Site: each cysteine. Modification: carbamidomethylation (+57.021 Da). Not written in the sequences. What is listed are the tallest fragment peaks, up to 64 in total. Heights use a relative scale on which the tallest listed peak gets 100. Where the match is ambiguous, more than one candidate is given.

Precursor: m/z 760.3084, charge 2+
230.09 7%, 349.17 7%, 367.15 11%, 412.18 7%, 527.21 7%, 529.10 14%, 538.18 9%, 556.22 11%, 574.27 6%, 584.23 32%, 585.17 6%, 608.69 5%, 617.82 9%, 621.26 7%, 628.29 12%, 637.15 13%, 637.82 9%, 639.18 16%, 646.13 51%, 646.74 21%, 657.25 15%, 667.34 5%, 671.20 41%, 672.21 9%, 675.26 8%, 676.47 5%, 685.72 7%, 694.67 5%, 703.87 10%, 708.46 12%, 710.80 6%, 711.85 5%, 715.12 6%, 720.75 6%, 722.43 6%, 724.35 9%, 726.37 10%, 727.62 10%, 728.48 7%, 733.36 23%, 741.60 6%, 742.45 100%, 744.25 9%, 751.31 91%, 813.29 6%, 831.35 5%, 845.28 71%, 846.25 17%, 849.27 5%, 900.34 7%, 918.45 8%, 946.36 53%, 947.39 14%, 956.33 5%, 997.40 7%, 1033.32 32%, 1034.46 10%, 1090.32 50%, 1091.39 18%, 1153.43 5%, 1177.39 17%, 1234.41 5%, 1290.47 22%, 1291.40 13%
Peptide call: LDGGSGSTSSSGCHPGG
Estimated confidence: 99%
Mods: only the fixed ones
Elemental formula: C57H90N20O27S
Theoretical neutral mass: 1518.6005 Da
Intensity explained: 65%
Backbone bonds with an ion: 13 of 16
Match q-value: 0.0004
Stretches of unproven order: P15-G17
Labelled peaks: 230.09: y3, 349.17: y4-H2O, 367.15: y4, 412.18: b5-H2O, 527.21: y5, 556.22: b7-H2O, 574.27: b7, 584.23: y6, 585.17: y6 iso1, 608.69: y14-H2O++, 617.82: y14++, 646.13: y15++, 657.25: b8-H2O, 671.20: y7, 672.21: y7 iso1, 675.26: b8, 703.87: y16++, 744.25: b9-H2O, 751.31: precursor-H2O++, 831.35: b10-H2O, 845.28: y9, 846.25: y9 iso1, 849.27: b10, 946.36: y10, 947.39: y10 iso1, 1033.32: y11, 1034.46: y11 iso1, 1090.32: y12, 1091.39: y12 iso1, 1153.43: b13, 1177.39: y13, 1234.41: y14, 1290.47: b14, 1291.40: y15

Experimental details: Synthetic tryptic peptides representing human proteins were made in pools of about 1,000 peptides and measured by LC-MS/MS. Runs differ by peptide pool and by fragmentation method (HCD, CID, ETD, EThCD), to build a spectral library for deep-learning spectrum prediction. Experimental condition: run type: standard; material: synthetic tryptic peptide pool. Measured on Orbitrap Fusion ETD (CID). The fragment scans are low resolution (about ±0.5 m/z). The peptides are synthetic standards.